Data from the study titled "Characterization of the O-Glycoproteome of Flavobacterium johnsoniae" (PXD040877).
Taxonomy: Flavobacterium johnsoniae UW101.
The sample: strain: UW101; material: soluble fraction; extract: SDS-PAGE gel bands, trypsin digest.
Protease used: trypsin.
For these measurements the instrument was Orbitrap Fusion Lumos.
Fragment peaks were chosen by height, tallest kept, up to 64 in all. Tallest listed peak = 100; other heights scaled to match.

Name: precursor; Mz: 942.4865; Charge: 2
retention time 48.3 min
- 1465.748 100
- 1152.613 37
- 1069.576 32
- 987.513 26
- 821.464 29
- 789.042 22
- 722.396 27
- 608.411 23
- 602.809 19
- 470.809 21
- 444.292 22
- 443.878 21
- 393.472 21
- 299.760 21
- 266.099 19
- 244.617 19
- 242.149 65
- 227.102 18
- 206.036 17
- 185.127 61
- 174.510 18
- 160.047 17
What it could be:
1. ALGIPTDM(ox)FTVMFAIGR(me2) - 35%
Measured neutral mass: 1882.958 Da
Peak labels:
185.13 → b2
242.15 → b3
444.29 → y4
722.40 → y6
821.46 → y7
1069.58 → y9
1152.61 → y10-CH4SO
1465.75 → y13-CH4SO